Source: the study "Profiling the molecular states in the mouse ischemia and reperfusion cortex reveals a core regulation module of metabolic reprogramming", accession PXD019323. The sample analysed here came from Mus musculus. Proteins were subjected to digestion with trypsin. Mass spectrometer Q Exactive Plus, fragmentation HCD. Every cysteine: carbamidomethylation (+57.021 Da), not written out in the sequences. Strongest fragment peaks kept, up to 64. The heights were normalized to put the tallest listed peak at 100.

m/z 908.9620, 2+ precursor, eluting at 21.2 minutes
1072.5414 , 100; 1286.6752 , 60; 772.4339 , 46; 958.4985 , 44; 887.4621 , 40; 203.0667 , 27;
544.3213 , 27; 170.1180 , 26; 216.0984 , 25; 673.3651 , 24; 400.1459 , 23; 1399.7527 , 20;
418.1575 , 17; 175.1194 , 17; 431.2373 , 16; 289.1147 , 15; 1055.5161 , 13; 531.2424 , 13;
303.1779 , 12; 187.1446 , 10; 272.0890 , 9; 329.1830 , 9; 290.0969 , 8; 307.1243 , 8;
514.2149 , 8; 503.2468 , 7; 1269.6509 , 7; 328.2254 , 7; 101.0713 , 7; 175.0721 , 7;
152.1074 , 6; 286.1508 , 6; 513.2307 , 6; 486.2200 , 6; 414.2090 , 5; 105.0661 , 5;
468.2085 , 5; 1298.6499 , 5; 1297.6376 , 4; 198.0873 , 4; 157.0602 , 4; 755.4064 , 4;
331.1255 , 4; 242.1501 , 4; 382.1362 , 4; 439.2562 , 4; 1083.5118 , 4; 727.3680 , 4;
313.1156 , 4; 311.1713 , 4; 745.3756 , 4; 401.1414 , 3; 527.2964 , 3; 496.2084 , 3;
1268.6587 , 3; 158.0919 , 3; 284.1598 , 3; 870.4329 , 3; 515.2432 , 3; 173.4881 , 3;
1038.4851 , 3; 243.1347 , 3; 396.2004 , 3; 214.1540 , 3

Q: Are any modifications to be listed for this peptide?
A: Yes. Modification entry: hydroxyisobutyrylation on K6.

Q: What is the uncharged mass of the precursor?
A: With 1.00728 as the proton mass, (m/z − 1.00728) × 2 = 1815.909 Da.

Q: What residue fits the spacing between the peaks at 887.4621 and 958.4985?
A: The spacing of 71.0364 matches alanine (A), whose residue mass is 71.0371.

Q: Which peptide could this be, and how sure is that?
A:
1. SDSQLK(+86.04)NADVELQQR: 0.90

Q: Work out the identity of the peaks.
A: 175.12 is y1; 303.18 is y2; 431.24 is y3; 544.32 is y4; 673.37 is y5; 772.43 is y6; 887.46 is y7; 958.50 is y8; 1072.54 is y9; 1286.68 is y10; 1399.75 is y11; 203.07 is b2; 290.10 is b3; 418.16 is b4; 531.24 is b5; 745.38 is b6; 158.09 is y1-NH3; 286.15 is y2-NH3; 414.21 is y3-NH3; 527.30 is y4-NH3; 755.41 is y6-NH3; 870.43 is y7-NH3; 1055.52 is y9-NH3; 1268.66 is y10-H2O; 1269.65 is y10-NH3; 272.09 is b3-H2O; 400.15 is b4-H2O; 513.23 is b5-H2O; 514.21 is b5-NH3; 727.37 is b6-H2O; 175.07 is a2; 503.25 is a5; 198.09 is SQ-H2O internal; 214.15 is QL-CO internal; 216.10 is SQ internal; 242.15 is QL internal; 243.13 is EL internal; 313.12 is DSQ-H2O internal; 328.23 is LK(+86.04) internal; 329.18 is K(+86.04)N internal; 331.13 is DSQ internal; 101.07 is immonium Q